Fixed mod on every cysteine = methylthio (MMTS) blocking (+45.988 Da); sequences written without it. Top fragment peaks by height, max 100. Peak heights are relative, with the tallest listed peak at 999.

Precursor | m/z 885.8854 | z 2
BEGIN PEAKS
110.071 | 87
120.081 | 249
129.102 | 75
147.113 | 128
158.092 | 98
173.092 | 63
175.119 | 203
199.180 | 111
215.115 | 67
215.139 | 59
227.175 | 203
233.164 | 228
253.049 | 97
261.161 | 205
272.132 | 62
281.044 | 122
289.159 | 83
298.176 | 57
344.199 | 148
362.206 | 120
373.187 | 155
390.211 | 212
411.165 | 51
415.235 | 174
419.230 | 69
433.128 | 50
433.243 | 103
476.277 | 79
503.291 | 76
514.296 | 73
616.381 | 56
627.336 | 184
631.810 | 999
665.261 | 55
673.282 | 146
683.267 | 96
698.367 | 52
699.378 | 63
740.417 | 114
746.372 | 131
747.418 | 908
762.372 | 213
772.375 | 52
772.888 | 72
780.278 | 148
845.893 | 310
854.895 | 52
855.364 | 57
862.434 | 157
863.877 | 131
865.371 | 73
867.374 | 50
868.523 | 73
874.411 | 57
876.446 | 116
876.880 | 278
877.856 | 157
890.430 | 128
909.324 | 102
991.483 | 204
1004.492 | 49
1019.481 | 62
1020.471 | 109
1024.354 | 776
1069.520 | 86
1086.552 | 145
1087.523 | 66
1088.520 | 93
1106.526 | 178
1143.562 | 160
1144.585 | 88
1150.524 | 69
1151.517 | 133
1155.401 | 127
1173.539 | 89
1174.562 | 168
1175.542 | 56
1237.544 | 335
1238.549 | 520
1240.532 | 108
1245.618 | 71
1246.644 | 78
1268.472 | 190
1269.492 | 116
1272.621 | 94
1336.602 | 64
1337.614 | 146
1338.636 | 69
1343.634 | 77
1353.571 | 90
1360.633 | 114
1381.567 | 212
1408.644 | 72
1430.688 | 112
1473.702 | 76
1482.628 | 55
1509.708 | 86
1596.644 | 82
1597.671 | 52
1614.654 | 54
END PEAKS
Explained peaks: 158.092 y1-NH3+, 175.119 y1+, 199.180 internal-LI-CO, 215.115 y2-NH3+, 215.139 internal-IT, 227.175 internal-LI, 253.049 a2+, 272.132 y3-NH3+, 281.044 b2+, 289.159 y3+, 373.187 y4-NH3+, 390.211 y4+, 503.291 y5+, 616.381 y6+, 631.810 y11++, 665.261 b5+, 747.418 y7+, 780.278 b6+, 862.434 y8+, 876.880 p-H2O++, 909.324 b7+, 991.483 y9+, 1024.354 b8+, 1088.520 y10-H2O+, 1106.526 y10+, 1155.401 b9+, 1268.472 b10+, 1353.571 a11+, 1360.633 y12-NH3+, 1381.567 b11+, 1473.702 y13-NH3+, 1482.628 b12+, 1596.644 b14+
Sequence: CMLDRDEDMLITGGR
Est. probability: 0.99
Modified residues: only the fixed ones
Molecular formula: C69H119N21O25S4
Explained intensity: 46%
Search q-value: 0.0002
Organism: Rattus norvegicus
Neutral mass: 1769.756 Da
Residues the ladder does not order: C1-M2, L3-D4
Probably mixed in: FLTAVSMEQPEM(+15.99)LEK [z=2] - 147.113 y1+, 261.161 b2+, 362.206 b3+, 433.243 b4+, 762.372 y6+, 890.430 y7+, 1237.544 y10+, 1336.602 y11+

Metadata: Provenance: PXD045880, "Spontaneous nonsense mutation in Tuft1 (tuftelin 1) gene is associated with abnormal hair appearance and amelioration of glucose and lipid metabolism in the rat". Organism(s): Rattus norvegicus. Experimental condition: strain: BXH6 recombinant inbred; material: liver; genotype: Tuft1 nonsense mutant. Digestion enzyme: trypsin. Instrument: Orbitrap Exploris 480, HCD.